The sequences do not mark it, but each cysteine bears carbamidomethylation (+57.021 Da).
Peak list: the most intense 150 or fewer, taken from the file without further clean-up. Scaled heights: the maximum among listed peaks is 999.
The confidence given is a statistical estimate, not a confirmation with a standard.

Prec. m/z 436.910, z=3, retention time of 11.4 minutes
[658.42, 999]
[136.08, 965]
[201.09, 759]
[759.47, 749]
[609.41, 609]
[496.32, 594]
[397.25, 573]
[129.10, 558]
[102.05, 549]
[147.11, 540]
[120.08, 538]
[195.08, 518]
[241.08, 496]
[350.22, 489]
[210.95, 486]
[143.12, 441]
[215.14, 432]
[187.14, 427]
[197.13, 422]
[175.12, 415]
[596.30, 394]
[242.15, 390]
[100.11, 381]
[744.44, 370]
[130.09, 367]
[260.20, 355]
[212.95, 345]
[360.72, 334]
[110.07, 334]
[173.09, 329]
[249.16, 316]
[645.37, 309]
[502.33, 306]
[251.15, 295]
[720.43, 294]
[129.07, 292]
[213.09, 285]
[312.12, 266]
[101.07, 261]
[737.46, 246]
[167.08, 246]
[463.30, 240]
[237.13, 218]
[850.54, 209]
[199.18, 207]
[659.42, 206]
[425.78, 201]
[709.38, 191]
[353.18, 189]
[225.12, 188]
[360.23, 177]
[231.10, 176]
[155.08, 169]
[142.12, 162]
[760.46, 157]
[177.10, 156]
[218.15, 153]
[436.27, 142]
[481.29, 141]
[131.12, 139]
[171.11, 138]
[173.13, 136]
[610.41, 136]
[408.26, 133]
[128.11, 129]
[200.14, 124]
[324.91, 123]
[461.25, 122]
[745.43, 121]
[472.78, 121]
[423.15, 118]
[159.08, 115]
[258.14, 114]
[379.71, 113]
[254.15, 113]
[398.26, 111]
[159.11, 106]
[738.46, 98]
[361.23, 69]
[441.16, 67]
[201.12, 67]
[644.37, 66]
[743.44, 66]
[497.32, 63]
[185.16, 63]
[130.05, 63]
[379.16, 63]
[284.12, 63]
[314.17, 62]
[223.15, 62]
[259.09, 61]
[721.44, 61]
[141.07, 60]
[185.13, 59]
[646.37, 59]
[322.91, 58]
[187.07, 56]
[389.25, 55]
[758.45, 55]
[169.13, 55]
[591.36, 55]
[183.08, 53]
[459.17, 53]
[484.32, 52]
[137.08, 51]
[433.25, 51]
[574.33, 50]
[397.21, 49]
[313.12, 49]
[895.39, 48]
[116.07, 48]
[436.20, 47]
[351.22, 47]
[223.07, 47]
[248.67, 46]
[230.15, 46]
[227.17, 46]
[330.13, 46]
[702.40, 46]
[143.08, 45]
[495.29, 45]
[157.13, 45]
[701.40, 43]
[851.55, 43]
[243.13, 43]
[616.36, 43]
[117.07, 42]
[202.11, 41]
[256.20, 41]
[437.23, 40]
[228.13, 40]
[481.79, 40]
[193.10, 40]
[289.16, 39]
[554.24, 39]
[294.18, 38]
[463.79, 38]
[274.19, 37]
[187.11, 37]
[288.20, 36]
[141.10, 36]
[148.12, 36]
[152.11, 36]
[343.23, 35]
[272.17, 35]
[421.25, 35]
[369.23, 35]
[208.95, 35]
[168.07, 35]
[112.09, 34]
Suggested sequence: EEAELQIVHLK, very strong
PTMs: none
Elemental formula: C58H97N15O19
Matched intensity: 31%
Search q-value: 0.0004
Residues the ladder does not order: none
Explained peaks:
y1: 147.11
y2: 260.20
y3: 397.25
y4: 496.32
y4²⁺: 248.67
y5: 609.41
y6: 737.46
y6²⁺: 369.23
y7: 850.54
y7²⁺: 425.78
b2: 259.09
b3: 330.13
b4: 459.17
y1-H2O: 129.10
y1-NH3: 130.09
y6-NH3: 720.43
y6-NH3²⁺: 360.72
y8-H2O²⁺: 481.29
b2-H2O: 241.08
b3-H2O: 312.12
b4-H2O: 441.16
b5-H2O: 554.24
a1: 102.05
a2: 231.10
AEL internal: 314.17
IVH internal: 350.22
immonium Q: 101.07
immonium H: 110.07
y1 iso1: 148.12
b3-H2O iso1: 313.12
IVH internal iso1: 351.22
y6-NH3²⁺ iso1: 361.23
y3 iso1: 398.26
y8-H2O²⁺ iso1: 481.79
y4 iso1: 497.32
y5 iso1: 610.41
y6-NH3 iso1: 721.44
Another precursor seems to contribute: ITGVLTLR, 2+, precursor 436.78. Ions: y1 175.12, b2 215.14, y2 288.20, y3 389.25, y4 502.33, y6 658.42, y7 759.47

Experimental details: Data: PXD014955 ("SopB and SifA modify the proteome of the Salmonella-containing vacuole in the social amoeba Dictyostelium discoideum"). The study's record names Dictyostelium discoideum and Salmonella enterica subsp. enterica serovar Typhimurium str. 14028S. Sample details: fraction: gel slice 3. The protease here was trypsin. Run on Q Exactive, fragmented with HCD.